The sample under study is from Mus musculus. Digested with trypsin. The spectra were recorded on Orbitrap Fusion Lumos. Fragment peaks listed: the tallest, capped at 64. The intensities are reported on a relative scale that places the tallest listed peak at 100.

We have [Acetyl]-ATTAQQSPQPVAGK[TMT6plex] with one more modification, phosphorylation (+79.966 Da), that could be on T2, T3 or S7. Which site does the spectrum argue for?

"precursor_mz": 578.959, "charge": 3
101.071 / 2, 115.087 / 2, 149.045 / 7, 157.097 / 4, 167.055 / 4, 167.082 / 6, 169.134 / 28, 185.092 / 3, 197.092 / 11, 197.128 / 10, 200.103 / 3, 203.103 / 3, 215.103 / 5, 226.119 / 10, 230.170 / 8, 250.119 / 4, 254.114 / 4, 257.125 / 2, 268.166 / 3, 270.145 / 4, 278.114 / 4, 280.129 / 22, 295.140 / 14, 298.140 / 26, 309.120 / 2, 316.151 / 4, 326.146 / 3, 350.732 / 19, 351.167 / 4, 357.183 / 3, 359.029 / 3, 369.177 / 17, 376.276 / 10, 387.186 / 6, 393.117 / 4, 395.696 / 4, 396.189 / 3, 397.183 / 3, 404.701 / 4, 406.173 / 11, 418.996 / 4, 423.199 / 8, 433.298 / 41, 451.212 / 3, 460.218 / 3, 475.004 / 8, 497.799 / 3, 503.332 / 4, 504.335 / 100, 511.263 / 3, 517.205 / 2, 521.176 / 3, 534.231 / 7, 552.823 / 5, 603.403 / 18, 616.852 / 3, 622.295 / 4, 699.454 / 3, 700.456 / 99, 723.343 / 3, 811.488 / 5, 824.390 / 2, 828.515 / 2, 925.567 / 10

Modified at S7: [Acetyl]-ATTAQQS[Phospho]PQPVAGK[TMT6plex]. The site that agrees with b3 at 316.151 and b4 at 387.186 is S7 and not T3. Evidence: b2 at 215.103, b3 at 316.151 and b4 at 387.186. Fits S7. Does not fit T2.

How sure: 99%
Labelled peaks:
immonium Q 101.071
int(PV-CO) 169.134
int(TT-H2O) 185.092
b2-H2O 197.092
int(PV) 197.128
int(AQ) 200.103
int(TT) 203.103
b2 215.103
int(PQ) 226.119
whole tag 230.170
int(QQ) 257.125
int(PVA) 268.166
b3-H2O 298.140
b3 316.151
y5 2+ 350.732
b4-H2O 369.177
y1 376.276
b4 387.186
int(QS[Phospho]P) 393.117
y2 433.298
y8-H3PO4 2+ 497.799
y3 504.335
int(QQS[Phospho]P) 521.176
y4 603.403
y5 700.456
y6-NH3 811.488
y6 828.515
y7 925.567